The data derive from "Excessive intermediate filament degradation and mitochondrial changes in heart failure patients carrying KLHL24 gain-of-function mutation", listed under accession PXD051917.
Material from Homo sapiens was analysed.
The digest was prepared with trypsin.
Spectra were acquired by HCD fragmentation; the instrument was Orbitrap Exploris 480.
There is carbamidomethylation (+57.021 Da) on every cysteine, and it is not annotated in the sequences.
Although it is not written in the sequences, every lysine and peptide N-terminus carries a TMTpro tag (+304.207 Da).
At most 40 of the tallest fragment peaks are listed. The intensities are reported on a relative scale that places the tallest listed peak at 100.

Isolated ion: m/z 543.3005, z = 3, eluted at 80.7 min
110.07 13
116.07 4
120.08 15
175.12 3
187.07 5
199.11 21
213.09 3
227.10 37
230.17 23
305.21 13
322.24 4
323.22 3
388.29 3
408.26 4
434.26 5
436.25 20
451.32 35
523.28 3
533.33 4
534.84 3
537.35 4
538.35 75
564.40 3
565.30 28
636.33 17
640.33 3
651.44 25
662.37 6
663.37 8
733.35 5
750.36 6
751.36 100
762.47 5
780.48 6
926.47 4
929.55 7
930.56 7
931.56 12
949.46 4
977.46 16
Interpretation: MEADPELSK [0.99]
Modified residues: only the fixed ones
Elemental formula: C58[13C]14H120N12[15N]4O23S
Monoisotopic mass: 1626.8784 Da
Error: +0.8 ppm
Bonds covered: 8 of 8
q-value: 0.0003
Protein's organism: Homo sapiens
Residues whose order the peaks leave open: none
Peak labels: 187.07 [AD internal]; 199.11 [PE-CO internal]; 213.09 [DP internal]; 227.10 [PE internal]; 305.21 [whole tag]; 408.26 [a1]; 436.25 [b1]; 451.32 [y1]; 538.35 [y2]; 565.30 [b2]; 636.33 [b3]; 651.44 [y3]; 733.35 [b4-H2O]; 751.36 [b4]; 762.47 [y4-H2O]; 780.48 [y4]; 949.46 [a6]; 977.46 [b6]